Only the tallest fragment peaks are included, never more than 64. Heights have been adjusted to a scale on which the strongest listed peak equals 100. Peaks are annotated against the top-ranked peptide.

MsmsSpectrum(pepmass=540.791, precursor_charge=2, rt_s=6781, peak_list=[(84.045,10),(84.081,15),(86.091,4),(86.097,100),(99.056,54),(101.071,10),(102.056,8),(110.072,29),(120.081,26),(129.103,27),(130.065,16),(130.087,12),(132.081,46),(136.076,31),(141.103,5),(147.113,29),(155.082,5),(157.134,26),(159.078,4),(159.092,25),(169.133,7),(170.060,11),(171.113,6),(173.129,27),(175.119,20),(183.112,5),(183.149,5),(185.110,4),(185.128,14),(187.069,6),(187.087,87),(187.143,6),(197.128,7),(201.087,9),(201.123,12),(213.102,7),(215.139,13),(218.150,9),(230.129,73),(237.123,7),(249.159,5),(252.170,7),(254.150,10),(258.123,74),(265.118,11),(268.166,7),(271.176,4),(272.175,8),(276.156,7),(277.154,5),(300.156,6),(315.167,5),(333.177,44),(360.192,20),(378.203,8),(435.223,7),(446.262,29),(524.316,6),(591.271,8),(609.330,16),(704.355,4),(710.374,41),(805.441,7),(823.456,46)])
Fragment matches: 147.113 (y1 +K), 276.156 (y2 +E), 333.177 (y3 +G), 446.262 (y4 +L), 609.330 (y5 +Y), 710.374 (y6 +T), 823.456 (y7 +L), 258.123 (b2 +AW), 129.103 (y1-H2O), 130.087 (y1-NH3), 315.167 (y3-H2O), 805.441 (y7-H2O), 230.129 (a2), 171.113 (int(LG)), 187.143 (int(LT-CO)), 197.128 (int(LT-H2O)), 215.139 (int(LT)), 237.123 (int(TY-CO)), 249.159 (int(YL-CO)), 265.118 (int(TY)), 277.154 (int(YL)), 300.156 (int(LGE)), 360.192 (int(LTY-H2O)), 378.203 (int(LTY)), 435.223 (int(TYLG)), 84.045 (E-H2O immonium), 84.081 (K-NH3 immonium), 86.097 (L/I immonium), 102.056 (E immonium), 136.076 (Y immonium), 159.092 (W immonium)
Proposed peptide: AWLTYLGEK
Reliability: 99%
Matched intensity: 58%
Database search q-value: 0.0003
Species: Caenorhabditis elegans
Residues whose order the peaks leave open: A1-W2

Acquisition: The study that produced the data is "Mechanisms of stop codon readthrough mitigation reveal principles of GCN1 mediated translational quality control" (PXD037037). The study covers Caenorhabditis elegans and Homo sapiens. The sample was digested using trypsin. Instrument: Q Exactive HF (fragmentation by HCD).